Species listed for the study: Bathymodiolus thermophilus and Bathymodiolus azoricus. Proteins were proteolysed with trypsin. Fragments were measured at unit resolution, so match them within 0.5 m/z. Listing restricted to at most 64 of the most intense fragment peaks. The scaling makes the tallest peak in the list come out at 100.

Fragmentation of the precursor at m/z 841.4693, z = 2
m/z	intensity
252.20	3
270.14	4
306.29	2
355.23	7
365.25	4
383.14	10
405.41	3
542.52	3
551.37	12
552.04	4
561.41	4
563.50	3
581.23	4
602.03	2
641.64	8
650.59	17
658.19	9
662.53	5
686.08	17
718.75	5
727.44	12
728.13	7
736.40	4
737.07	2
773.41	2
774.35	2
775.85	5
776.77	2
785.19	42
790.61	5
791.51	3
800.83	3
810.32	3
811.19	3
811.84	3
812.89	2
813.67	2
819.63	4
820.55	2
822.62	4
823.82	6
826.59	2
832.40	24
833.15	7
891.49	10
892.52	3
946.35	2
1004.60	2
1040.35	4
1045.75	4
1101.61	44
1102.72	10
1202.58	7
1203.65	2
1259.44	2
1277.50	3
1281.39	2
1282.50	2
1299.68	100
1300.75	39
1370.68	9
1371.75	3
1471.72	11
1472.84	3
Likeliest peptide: IPTAPTPLTQTGVVMR
Certainty: high
Mods: none
Elemental formula: C74H128N20O22S
Theoretical neutral mass: 1680.9233 Da
Precursor mass error: +0.5 ppm
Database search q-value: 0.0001
Stretches of unproven order: G12-V13, V14-R16
Annotation: 355.23: a4; 365.25: b4-H2O; 383.14: b4; 405.41: y3; 551.37: y10++; 561.41: y5; 581.23: b6; 602.03: y11++; 650.59: y12++; 662.53: y6; 686.08: y13++; 727.44: y14-H2O++; 736.40: y14++; 785.19: y15++; 790.61: y7; 832.40: precursor-H2O++; 891.49: y8; 1004.60: y9; 1101.61: y10; 1102.72: y10 iso1; 1202.58: y11; 1203.65: y11 iso1; 1277.50: b13; 1299.68: y12; 1300.75: y12 iso1; 1370.68: y13; 1371.75: y13 iso1; 1471.72: y14; 1472.84: y14 iso1